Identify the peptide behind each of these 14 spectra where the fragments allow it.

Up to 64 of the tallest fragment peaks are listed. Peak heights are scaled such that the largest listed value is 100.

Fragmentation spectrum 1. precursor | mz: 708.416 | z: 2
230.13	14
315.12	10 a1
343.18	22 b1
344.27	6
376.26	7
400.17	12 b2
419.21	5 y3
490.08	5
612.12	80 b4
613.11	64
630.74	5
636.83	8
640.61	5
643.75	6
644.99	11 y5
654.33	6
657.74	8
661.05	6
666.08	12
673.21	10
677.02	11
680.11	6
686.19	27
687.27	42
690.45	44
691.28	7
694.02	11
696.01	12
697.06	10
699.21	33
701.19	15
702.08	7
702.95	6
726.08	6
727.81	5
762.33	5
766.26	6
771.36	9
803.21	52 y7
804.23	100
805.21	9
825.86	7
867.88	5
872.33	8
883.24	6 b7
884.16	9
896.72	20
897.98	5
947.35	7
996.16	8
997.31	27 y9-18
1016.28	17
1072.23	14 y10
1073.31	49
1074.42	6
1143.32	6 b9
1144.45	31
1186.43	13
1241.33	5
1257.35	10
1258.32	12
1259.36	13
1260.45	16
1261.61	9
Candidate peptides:
1. [TMT6plex]-LGPDTGLLFPR picked at isotope +1 [confident]

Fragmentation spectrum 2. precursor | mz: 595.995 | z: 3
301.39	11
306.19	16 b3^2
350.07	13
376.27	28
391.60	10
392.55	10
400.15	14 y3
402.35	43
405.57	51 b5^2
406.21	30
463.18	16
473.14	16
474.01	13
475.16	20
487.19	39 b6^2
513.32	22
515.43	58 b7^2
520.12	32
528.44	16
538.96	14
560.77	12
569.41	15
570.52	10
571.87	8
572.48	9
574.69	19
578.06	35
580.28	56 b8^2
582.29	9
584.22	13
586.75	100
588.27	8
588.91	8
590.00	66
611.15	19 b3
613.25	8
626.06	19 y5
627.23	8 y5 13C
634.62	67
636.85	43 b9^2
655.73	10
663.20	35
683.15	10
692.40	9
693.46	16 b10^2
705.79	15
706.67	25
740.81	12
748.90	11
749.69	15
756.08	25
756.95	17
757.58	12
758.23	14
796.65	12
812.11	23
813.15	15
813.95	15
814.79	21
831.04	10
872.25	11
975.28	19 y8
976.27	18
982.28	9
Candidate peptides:
1. [TMT6plex]-MLHAQYGELIQPR picked at isotope +1 [confident]

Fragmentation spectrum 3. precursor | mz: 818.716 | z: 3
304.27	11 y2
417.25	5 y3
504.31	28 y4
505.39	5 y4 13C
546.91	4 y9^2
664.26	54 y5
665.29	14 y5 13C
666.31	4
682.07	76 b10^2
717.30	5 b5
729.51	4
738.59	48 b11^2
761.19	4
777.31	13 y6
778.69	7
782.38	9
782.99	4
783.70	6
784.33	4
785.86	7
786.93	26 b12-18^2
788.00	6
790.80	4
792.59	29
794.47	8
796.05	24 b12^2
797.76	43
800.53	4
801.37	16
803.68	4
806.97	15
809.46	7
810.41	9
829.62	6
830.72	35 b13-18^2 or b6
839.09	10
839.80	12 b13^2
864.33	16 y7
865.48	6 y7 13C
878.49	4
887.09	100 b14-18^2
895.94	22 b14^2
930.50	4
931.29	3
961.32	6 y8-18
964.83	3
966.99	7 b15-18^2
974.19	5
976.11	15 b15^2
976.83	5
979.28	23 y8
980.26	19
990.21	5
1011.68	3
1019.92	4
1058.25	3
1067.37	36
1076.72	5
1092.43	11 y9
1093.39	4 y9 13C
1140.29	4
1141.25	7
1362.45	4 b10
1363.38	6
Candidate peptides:
1. [TMT6plex]-VEN[Deamidated]GSLC[Carbamidomethyl]DQEIDSIC[Carbamidomethyl]SIER [fairly confident]

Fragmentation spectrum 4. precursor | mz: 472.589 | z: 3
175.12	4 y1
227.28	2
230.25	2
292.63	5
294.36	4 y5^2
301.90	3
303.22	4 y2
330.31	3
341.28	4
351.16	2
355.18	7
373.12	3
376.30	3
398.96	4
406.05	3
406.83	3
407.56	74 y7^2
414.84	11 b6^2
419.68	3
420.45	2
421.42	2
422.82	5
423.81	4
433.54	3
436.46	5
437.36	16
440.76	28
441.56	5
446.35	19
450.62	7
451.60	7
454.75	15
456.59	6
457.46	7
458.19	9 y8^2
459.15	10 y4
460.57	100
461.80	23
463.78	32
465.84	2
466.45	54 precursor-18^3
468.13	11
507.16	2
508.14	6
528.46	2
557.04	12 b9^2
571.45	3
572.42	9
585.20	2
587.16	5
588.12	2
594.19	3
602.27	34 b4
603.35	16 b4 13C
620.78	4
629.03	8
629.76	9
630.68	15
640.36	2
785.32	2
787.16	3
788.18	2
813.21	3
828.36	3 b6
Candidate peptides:
1. [TMT6plex]-SPSTPEQGVQR picked at isotope +1 [confident]

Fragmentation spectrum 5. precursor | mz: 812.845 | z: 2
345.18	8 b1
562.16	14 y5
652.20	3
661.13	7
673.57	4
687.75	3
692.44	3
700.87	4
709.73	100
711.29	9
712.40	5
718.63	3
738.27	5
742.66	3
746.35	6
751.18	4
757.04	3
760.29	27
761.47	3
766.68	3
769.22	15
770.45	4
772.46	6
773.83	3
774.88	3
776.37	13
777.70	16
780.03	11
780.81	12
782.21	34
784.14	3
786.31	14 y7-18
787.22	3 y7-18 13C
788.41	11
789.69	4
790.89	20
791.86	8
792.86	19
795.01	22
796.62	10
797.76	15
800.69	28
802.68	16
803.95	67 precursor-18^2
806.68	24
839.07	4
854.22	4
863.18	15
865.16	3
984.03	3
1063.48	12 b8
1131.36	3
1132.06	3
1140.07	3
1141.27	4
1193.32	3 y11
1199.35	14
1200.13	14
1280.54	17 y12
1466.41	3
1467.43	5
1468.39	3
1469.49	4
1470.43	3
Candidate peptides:
1. [TMT6plex]-DSSSTNLESMDTS plus a sodium ion in place of a proton (+21.982 Da), site not determined [tentative]

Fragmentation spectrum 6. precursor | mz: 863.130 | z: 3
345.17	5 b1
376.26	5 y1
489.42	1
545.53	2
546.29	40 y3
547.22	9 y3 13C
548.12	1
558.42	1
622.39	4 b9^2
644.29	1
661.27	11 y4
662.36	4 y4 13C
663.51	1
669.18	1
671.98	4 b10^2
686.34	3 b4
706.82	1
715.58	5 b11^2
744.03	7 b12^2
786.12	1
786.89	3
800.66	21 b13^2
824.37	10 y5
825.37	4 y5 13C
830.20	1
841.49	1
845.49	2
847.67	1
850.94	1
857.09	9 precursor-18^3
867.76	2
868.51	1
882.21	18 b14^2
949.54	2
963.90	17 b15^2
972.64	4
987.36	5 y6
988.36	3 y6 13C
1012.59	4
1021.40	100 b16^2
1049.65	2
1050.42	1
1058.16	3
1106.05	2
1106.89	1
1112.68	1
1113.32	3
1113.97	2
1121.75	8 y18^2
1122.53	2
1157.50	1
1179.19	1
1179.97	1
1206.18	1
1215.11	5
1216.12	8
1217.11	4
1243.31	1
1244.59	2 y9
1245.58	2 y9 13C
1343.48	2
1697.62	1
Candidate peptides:
1. [TMT6plex]-DQGRPFQGQVSGLYYN[Deamidated]GLK[TMT6plex] picked at isotope +1 [fairly confident]

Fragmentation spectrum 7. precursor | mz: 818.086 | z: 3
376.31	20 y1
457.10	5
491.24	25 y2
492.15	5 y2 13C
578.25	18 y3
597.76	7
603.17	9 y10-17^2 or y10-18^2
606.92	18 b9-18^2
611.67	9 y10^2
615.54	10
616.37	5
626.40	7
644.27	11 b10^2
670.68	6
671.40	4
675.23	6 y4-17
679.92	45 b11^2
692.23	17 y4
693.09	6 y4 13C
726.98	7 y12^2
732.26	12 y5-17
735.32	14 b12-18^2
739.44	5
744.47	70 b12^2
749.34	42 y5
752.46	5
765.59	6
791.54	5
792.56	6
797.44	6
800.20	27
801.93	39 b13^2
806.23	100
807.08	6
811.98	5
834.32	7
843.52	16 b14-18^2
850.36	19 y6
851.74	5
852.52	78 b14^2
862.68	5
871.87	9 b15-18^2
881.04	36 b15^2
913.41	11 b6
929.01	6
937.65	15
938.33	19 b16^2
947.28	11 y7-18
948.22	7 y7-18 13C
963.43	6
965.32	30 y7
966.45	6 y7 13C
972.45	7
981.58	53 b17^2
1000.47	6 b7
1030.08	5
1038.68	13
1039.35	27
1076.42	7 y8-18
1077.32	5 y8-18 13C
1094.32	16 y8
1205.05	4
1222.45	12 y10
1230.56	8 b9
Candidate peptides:
1. [TMT6plex]-KLEEALSTEGAEDTGNSDK[TMT6plex] [tentative]
2. K[TMT6plex]LEEALSTEGAEDTGNSDK[TMT6plex] [tentative]

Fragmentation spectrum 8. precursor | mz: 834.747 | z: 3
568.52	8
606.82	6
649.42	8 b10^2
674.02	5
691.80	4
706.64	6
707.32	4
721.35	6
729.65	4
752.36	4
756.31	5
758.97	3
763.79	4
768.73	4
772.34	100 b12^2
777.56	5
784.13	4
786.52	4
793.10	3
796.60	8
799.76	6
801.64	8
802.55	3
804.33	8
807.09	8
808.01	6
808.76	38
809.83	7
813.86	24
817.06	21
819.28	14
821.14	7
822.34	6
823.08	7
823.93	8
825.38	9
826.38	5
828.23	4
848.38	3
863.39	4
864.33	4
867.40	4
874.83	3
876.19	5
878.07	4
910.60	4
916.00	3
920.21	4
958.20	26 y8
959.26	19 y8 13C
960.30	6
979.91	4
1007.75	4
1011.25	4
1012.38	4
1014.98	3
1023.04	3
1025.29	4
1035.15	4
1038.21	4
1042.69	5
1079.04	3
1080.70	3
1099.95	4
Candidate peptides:
1. [TMT6plex]-GPFFGLAC[Carbamidomethyl]FANMPVESELER picked at isotope +2 [tentative]

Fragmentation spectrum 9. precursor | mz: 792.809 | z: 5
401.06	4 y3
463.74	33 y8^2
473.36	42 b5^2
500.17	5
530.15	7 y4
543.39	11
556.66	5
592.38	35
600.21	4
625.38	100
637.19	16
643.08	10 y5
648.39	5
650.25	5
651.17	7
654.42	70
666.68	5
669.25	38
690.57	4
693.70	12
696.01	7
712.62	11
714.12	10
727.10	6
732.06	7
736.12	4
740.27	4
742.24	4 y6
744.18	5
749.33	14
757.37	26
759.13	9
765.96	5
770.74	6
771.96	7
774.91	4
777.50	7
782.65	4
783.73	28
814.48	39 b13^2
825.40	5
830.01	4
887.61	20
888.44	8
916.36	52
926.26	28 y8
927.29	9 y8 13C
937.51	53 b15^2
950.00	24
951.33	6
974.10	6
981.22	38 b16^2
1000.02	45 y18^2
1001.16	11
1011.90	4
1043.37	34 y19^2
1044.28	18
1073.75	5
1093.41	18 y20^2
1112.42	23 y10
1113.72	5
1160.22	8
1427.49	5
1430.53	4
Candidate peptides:
1. [TMT6plex]-SATVK[TMT6plex]PGTVGAAEFVSPC[Carbamidomethyl]ETGDNIGEPSVLEEPR picked at isotope +1 [fairly confident]

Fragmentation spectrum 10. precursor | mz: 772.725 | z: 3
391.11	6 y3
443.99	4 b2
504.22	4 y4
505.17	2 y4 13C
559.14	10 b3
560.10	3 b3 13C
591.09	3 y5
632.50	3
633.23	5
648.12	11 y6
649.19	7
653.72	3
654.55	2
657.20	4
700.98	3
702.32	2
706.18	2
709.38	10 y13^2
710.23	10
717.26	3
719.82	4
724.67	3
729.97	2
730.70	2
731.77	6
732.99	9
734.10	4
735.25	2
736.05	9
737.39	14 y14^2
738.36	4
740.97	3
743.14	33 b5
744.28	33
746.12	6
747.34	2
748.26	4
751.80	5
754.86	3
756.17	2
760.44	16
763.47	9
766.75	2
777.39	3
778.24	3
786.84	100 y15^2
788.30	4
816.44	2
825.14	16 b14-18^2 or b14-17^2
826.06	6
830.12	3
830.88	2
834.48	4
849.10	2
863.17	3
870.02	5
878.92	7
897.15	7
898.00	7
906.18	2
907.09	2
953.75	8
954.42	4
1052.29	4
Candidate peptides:
1. [TMT6plex]-TLDPSPGPPQSC[Carbamidomethyl]TVGSLSER picked at isotope +2 [confident]

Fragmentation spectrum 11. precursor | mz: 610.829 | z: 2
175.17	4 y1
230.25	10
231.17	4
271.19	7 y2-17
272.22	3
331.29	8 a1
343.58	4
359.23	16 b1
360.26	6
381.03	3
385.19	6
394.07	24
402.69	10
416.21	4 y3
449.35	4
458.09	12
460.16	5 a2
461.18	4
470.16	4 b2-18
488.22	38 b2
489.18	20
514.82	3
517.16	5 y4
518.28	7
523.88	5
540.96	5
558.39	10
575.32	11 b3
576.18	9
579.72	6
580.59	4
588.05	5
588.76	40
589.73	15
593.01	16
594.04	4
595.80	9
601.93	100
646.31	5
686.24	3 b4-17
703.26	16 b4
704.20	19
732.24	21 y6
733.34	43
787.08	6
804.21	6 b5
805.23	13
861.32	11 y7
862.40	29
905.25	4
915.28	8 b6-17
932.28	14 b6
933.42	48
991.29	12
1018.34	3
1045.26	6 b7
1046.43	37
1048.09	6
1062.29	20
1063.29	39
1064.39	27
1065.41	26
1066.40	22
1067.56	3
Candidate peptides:
1. [TMT6plex]-EESQTQIR picked at isotope +1 [fairly confident]
2. [TMT6plex]-EESQ[Deamidated]TQIR [doubtful]

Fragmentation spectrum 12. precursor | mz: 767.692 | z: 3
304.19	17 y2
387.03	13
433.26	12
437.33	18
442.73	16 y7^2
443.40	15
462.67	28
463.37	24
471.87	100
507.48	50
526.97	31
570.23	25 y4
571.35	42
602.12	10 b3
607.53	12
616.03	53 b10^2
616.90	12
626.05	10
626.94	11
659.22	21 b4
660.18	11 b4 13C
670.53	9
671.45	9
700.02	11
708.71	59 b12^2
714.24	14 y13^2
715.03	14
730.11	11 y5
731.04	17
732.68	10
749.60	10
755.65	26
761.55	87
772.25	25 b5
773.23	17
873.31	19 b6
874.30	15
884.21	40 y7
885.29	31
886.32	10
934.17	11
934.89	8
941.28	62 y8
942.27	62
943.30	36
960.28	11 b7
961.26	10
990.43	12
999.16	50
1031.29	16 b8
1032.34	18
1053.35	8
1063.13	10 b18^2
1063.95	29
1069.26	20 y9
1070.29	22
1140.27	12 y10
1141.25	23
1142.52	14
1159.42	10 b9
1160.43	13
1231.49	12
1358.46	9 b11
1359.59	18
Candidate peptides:
1. [TMT6plex]-NEEGLTSAQAQGPGC[Carbamidomethyl]HEER picked at isotope +2 [leaning]
2. [TMT6plex]-NEEGLTSAQAQ[Deamidated]GPGC[Carbamidomethyl]HEER picked at isotope +1 [doubtful]

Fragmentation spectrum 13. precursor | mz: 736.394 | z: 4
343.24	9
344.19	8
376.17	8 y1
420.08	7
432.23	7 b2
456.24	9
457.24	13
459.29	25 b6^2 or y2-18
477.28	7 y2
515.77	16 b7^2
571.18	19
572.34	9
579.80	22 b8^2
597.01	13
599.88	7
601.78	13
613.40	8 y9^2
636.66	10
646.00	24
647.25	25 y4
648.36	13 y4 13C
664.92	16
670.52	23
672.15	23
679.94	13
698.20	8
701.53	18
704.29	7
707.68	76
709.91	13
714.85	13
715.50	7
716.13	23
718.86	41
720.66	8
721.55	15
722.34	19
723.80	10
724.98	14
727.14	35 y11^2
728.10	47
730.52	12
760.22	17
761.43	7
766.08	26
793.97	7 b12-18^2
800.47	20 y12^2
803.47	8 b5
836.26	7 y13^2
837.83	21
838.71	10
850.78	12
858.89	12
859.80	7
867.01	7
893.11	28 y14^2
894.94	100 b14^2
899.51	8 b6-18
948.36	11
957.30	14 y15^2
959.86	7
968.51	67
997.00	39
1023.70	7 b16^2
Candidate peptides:
1. [TMT6plex]-SN[Deamidated]AHYNLQNAFNLAEQHLGLTK[TMT6plex] [fairly confident]
2. [TMT6plex]-SNAHYN[Deamidated]LQNAFNLAEQHLGLTK[TMT6plex] [doubtful]

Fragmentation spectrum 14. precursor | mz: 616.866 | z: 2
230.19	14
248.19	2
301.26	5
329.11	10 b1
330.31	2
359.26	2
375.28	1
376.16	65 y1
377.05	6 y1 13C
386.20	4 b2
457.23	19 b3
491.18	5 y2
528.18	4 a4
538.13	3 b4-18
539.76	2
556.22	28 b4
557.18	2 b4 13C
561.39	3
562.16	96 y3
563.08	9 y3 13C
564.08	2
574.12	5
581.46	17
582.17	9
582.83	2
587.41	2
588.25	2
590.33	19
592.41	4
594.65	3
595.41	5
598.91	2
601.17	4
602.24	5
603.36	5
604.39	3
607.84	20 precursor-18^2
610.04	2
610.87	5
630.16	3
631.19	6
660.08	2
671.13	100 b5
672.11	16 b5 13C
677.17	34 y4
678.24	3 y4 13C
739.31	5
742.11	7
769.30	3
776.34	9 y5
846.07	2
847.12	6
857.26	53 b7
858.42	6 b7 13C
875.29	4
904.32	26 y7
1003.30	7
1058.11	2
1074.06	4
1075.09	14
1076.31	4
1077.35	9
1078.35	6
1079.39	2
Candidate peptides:
1. [TMT6plex]-VGAVN[Deamidated]ADK[TMT6plex] [confident]

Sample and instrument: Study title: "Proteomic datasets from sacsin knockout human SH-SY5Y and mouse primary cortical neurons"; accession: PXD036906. Sample: Mus musculus. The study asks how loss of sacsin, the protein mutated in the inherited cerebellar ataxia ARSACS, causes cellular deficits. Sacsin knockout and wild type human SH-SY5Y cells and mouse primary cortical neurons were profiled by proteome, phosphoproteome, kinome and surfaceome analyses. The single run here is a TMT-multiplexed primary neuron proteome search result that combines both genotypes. Proteins were digested with trypsin. Fragmentation | CID. Expect fragment mass errors of up to 0.5 m/z.